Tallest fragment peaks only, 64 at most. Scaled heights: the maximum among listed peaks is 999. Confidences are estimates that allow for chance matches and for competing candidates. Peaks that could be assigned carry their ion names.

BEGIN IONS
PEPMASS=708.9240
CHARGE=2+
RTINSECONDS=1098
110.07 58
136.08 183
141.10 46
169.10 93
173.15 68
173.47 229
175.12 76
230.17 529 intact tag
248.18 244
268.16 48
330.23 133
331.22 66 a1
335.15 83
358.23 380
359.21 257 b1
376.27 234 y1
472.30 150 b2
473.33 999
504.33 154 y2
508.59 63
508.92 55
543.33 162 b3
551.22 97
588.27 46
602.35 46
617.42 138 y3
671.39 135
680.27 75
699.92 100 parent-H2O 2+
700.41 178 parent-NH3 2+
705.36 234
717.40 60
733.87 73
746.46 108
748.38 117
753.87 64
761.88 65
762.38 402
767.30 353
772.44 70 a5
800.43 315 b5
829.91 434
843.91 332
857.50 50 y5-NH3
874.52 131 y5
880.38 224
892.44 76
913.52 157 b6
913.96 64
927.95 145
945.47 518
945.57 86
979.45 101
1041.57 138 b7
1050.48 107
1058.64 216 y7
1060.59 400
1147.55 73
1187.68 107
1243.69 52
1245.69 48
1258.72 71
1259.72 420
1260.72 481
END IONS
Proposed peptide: [TMT6plex]-ELAEQLQK[TMT6plex]
ID confidence: 65%
Alternatives: [TMT6plex]-ELAELQQK[TMT6plex] (10%)
Two adjacent residues could be the other way round.
Neutral mass: 1415.833 Da

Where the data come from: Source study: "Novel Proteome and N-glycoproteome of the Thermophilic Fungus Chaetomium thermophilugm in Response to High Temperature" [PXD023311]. The origin of the sample is Thermochaetoides thermophila. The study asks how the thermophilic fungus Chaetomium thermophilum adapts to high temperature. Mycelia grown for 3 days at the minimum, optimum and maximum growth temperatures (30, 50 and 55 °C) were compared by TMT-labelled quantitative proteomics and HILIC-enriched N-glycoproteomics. The sample: strain: CGMCC 3.17990; material: mycelium; medium: CCM medium; time: 3 days growth; temperature: 30, 50 and 55 °C mixed in one TMT set; fraction: 12. Protease used: trypsin. Precursors were fragmented using HCD; instrument: Q Exactive Plus.